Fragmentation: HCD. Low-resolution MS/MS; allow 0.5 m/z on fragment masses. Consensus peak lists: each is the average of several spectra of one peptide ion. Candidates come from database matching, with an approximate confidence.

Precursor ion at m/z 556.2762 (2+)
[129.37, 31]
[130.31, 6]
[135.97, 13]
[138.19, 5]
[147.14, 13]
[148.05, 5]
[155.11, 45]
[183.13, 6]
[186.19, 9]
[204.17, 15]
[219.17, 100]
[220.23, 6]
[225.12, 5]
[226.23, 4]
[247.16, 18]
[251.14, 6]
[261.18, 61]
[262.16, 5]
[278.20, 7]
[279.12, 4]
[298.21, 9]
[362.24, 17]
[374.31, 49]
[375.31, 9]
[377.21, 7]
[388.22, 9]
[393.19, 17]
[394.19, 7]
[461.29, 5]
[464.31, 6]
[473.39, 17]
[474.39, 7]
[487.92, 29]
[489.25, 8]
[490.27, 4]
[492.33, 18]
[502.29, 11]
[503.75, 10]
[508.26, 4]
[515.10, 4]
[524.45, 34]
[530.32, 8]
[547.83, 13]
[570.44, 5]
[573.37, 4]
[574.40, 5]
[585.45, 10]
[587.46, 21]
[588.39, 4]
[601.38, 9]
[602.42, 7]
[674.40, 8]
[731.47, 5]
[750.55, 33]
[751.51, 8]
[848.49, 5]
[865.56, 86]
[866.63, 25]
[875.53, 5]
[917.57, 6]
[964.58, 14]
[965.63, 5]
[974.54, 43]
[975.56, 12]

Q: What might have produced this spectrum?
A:
  M(ox)VDYNVLGGK: 99%

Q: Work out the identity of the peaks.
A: y1 = 147.14; y2 = 204.17; y3 = 261.18; y4 = 374.31; y5 = 473.39; y6 = 587.46; y7 = 750.55; y8 = 865.56; y9 = 964.58; b2 = 247.16; b3 = 362.24; y2-H2O = 186.19; y6-NH3 = 570.44; y8-NH3 = 848.49; b4-NH3 = 508.26; a2 = 219.17; y4 13C = 375.31; y5 13C = 474.39; y6 13C = 588.39; y7 13C = 751.51; y8 13C = 866.63

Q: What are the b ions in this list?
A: b2 and b3.

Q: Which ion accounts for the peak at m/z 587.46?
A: mz=587.46; ion=y6; description=the last 6 residues (NVLGGK), charge 1+